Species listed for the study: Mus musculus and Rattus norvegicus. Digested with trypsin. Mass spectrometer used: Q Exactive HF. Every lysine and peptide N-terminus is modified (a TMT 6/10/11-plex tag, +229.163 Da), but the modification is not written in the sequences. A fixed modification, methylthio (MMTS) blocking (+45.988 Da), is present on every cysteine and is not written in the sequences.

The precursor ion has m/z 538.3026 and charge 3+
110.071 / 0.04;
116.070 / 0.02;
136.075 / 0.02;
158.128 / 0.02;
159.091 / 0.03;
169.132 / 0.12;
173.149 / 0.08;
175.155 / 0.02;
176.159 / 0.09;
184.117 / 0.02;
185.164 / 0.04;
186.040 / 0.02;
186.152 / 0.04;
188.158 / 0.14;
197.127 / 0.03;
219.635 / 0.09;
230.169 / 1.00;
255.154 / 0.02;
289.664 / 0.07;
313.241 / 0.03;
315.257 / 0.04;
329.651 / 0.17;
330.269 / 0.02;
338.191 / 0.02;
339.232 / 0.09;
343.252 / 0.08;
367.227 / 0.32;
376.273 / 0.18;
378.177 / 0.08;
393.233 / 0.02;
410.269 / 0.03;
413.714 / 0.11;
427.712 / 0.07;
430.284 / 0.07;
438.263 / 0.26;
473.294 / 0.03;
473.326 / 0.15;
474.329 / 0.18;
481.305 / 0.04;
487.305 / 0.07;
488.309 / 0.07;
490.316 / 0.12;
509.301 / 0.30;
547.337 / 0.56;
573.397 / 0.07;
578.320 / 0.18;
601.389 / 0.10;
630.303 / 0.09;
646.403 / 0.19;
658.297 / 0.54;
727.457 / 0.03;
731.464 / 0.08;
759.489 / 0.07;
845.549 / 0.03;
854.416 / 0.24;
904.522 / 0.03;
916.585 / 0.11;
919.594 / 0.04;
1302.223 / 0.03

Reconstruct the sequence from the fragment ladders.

With m/z 538.3026 and charge 3+, the precursor has a neutral mass of 1611.886 Da.

y series | from C-terminus | start H2O + H+ (19.018):
y1 376.273: +357.255 = K(+229.16)
y2 490.316: +114.043 = N
y3 547.337: +57.021 = G
y4 646.403: +99.066 = V
y5 759.489: +113.086 = L/I
The last y ion falls 853.40 short of MH+, which corresponds to a gap, left open

b series, N-terminal end first, starting from the mass of a proton (1.007):
b1 367.227: +366.220 = H with the terminal +229.16
b2 438.263: +71.036 = A
b3 509.301: +71.038 = A
b4 658.297: +148.996 = C(+45.99)
b6 854.416: +196.119 = a gap that could be P + V

From these steps alone: HAAC[gap 196.119]LVGNK. Mass does not tell L from I, so L stands for either.

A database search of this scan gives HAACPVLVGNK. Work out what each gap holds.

- PV: calculated 196.121, observed 196.119
Calculated mass 1611.899 Da; observed 1611.886 Da.

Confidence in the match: almost certain, 99%
Marked peaks:
376.27: y1
490.32: y2
547.34: y3
646.40: y4
759.49: y5
367.23: b1
184.12: b1^2
438.26: b2
219.64: b2^2
509.30: b3
255.15: b3^2
658.30: b4
329.65: b4^2
378.18: b5^2
854.42: b6
427.71: b6^2
473.29: y2-NH3
339.23: a1
410.27: a2
481.31: a3
630.30: a4
169.13: int. PV-CO
197.13: int. PV
110.07: imm H
230.17: whole tag